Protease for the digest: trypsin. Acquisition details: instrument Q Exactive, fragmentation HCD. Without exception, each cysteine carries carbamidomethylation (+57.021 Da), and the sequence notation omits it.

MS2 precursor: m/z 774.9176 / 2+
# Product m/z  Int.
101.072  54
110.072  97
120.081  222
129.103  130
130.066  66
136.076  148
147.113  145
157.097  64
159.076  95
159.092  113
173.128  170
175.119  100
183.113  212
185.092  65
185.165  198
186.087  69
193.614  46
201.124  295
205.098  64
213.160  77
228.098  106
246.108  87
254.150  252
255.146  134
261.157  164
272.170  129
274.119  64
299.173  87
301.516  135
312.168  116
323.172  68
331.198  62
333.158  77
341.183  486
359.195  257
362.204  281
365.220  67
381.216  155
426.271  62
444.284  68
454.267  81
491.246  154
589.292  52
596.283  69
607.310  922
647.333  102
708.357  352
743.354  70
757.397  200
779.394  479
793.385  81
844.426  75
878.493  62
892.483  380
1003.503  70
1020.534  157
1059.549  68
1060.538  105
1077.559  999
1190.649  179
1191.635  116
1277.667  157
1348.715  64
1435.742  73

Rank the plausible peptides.
- ISASIGQLATPESFK, near certain, 99%

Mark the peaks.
{"147.113": "y1", "381.216": "y3", "607.310": "y5", "708.357": "y6", "779.394": "y7", "892.483": "y8", "1020.534": "y9", "1077.559": "y10", "1190.649": "y11", "1277.667": "y12", "1348.715": "y13", "1435.742": "y14", "201.124": "b2", "359.195": "b4", "129.103": "y1-H2O", "589.292": "y5-H2O", "1003.503": "y9-NH3", "1059.549": "y10-H2O", "1060.538": "y10-NH3", "183.113": "b2-H2O", "254.150": "b3-H2O", "341.183": "b4-H2O", "454.267": "b5-H2O", "173.128": "a2", "331.198": "a4", "159.076": "int(SA)", "186.087": "int(GQ)", "228.098": "int(SAS-H2O)", "246.108": "int(SAS)", "299.173": "int(IGQ)", "101.072": "imm. Q", "120.081": "imm. F"}

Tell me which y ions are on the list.
y1, y3, y5, y6, y7, y8, y9, y10, y11, y12, y13 and y14.

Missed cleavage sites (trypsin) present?
The peptide contains none.